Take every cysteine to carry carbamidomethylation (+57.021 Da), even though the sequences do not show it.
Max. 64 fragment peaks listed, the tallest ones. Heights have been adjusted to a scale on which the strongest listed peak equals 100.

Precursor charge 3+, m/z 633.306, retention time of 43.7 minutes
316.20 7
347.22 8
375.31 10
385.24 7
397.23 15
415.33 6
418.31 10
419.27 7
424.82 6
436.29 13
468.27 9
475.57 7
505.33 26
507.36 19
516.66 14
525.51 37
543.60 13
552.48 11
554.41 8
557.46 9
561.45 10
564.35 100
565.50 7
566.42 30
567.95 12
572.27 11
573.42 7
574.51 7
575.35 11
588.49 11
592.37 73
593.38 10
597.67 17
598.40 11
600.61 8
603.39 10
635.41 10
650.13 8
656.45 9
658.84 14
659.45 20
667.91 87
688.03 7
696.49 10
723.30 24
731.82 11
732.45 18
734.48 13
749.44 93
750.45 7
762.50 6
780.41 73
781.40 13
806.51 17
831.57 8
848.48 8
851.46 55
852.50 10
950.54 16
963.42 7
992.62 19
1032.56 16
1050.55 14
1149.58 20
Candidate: KFDTELNDSVNAGANFR
Certainty: 0.99
Chemical formula: C81H124N24O29; Neutral mass: 1896.896 Da; Order taken from the database: K1-L6, N7-D8, S9-V10, N15-R17
What each peak is: 436.29: y3+; 507.36: y4+; 564.35: y5+; 635.41: y6+; 749.44: y7+; 375.31: y7++; 468.27: y9++; 734.48: b6+; 963.42: b8+; 1149.58: b10+; 575.35: b10++; 667.91: b12++; 696.49: b13++; 731.82: b14++; 418.31: y3-H2O+; 603.39: b5-H2O+; 566.42: b10-H2O++; 658.84: b12-H2O++; 525.51: y10++ or b9++; 1032.56: b9-H2O+ or y10-H2O+; 1050.55: y10+ or b9+; 565.50: y5+ isotope; 750.45: y7+ isotope

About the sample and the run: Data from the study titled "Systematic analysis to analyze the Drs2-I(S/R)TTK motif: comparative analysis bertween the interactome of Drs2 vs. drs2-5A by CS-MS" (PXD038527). Sampled organism(s): Saccharomyces cerevisiae. Cryogenic lysis, DSSO crosslinking, GFP-Trap pull-down with stringent urea washes, on-bead reduction, alkylation and trypsin digestion, desalting; nanoLC C18 reversed-phase on LTQ-Orbitrap Velos Pro, positive mode, DDA top-20 CID. The sample: material: cells; treatment: DSSO crosslinking 2.5 mM; extract: GFP-Trap pull-down. enzyme=trypsin. Acquired on LTQ Orbitrap Velos with CID. The fragment scans are low resolution (about ±0.5 m/z).